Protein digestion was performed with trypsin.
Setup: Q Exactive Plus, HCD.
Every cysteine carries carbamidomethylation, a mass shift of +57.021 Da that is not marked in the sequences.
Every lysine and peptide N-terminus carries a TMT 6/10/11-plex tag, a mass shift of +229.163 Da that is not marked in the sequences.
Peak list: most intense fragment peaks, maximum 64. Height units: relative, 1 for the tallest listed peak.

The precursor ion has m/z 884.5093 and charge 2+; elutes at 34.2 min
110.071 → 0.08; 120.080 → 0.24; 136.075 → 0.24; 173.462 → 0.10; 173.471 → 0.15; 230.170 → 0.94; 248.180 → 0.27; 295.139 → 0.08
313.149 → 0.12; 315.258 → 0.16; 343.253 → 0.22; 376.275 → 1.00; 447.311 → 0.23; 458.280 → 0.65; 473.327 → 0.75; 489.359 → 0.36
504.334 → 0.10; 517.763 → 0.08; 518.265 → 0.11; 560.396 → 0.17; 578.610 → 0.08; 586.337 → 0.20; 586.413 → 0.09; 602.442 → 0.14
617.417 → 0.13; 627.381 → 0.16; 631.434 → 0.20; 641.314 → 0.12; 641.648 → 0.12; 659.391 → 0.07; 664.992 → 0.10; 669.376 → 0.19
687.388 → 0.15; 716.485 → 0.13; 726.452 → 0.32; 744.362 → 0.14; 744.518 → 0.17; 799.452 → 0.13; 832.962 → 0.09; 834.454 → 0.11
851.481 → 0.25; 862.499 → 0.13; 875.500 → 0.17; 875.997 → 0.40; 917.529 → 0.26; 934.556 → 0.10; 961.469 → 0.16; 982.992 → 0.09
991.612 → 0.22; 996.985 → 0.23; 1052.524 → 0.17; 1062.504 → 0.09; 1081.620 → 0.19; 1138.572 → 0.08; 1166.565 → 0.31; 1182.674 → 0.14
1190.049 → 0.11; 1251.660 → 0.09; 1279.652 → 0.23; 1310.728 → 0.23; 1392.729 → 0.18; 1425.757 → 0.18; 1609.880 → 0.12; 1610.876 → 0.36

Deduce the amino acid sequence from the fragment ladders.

The precursor ion at m/z 884.5093 carries charge 2+, so its neutral mass is 1767.004 Da.

Beginning at water plus a proton (19.018), read the y ions from the C-terminus:
y1 376.275: +357.257 = K(+229.16)
y2 489.359: +113.084 = L/I
y3 602.442: +113.083 = L/I
y4 716.485: +114.043 = N
y? 934.556: +218.071 = possibly A + M(+15.99), or M + S (order not shown)
y? 1081.620: +147.064 = F
y? 1182.674: +101.054 = T
y? 1310.728: +128.054 = Q
y? 1425.757: +115.029 = D
Delta (MH+ - last y): 342.25 = L/I with the terminal +229.16

b ions read from the N-terminal end; the starting point is a proton (1.007):
b1 343.253: +342.246 = L/I with the terminal +229.16
b2 458.280: +115.027 = D
b3 586.337: +128.057 = Q
b4 687.388: +101.051 = T
b5 834.454: +147.066 = F
b? 1052.524: +218.070 = possibly A + M(+15.99), or M + S (order not shown)
b? 1166.565: +114.041 = N
b? 1279.652: +113.087 = L/I
b? 1392.729: +113.077 = L/I
MH+ - H2O - last b ion: 357.27 = K(+229.16)

The steps fix LDQTF<gap 218.070>NLLK, where a mass stands for residues that they leave open. Any L could be I.

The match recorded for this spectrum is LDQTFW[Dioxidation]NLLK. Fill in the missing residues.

W[Dioxidation] accounts for the 218.070 gap (calc. 218.069).
Calculated mass 1766.997 Da; observed 1767.004 Da.

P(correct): 0.90
Ions assigned:
Imm-F	120.080
cleaved tag	230.170
a1	315.258
b1	343.253
y1	376.275
b2	458.280
y2	489.359
b3	586.337
y3	602.442
a4	659.391
b4-H2O	669.376
b4	687.388
y4	716.485
b5	834.454
precursor-H2O++	875.500
precursor-NH3++	875.997
y5-NH3	917.529
y5	934.556
b6	1052.524
y6	1081.620
a7	1138.572
b7	1166.565
y7	1182.674
a8	1251.660
b8	1279.652
y8	1310.728
b9	1392.729
y9	1425.757